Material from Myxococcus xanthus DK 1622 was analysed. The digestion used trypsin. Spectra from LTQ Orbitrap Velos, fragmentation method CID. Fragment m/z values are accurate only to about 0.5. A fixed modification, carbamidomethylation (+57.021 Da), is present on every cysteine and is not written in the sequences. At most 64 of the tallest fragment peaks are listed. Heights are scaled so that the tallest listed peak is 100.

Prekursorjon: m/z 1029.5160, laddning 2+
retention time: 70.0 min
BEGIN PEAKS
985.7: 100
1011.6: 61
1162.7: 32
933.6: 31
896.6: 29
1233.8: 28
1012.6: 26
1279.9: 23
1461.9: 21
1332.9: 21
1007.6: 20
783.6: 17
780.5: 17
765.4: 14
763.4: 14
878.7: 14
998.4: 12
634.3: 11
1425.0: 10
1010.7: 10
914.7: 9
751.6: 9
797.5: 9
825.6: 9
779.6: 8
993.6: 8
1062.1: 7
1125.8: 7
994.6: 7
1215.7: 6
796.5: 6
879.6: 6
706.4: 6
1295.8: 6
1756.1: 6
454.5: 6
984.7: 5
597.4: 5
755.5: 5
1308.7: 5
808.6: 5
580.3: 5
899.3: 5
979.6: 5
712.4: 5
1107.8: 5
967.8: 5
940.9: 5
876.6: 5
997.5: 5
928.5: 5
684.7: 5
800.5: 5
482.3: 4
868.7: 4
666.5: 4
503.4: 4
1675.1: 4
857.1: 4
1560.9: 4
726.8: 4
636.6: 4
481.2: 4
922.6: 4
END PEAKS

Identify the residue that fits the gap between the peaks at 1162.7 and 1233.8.
Difference 71.1, in line with alanine (A) (residue mass 71.0).

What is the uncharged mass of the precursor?
It comes to 2057.017 Da, via (m/z − 1.00728) × 2.

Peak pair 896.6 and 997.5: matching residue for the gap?
They sit 100.9 apart, and that matches threonine (T) (residue mass 101.0).

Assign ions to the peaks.
- 503.4: y4
- 634.3: y5
- 763.4: y6
- 876.6: y7
- 933.6: y8
- 1162.7: y10
- 1233.8: y11
- 1332.9: y12
- 1461.9: y13
- 1560.9: y14
- 1675.1: y15
- 597.4: b6
- 825.6: b8
- 896.6: b9
- 997.5: b10
- 1125.8: b11
- 1295.8: b13
- 1425.0: b14
- 1215.7: y11-H2O
- 481.2: b5-NH3
- 580.3: b6-NH3
- 808.6: b8-NH3
- 878.7: b9-H2O
- 979.6: b10-H2O
- 1107.8: b11-H2O
- 797.5: a8
- 868.7: a9

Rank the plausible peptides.
LAAQNVEVATQGLEMQEAR
Match confidence: 0.99
Alternative assignments: none close

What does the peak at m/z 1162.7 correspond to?
That's y10 at m/z 1162.7, in other words the last 10 residues (TQGLEMQEAR), charge 1+.

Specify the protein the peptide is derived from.
Outer membrane efflux protein (MXAN_4176, Q1D4S2), residues 378 to 396.

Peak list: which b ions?
b6, b8, b9, b10, b11, b13 and b14.

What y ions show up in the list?
y4, y5, y6, y7, y8, y10, y11, y12, y13, y14 and y15.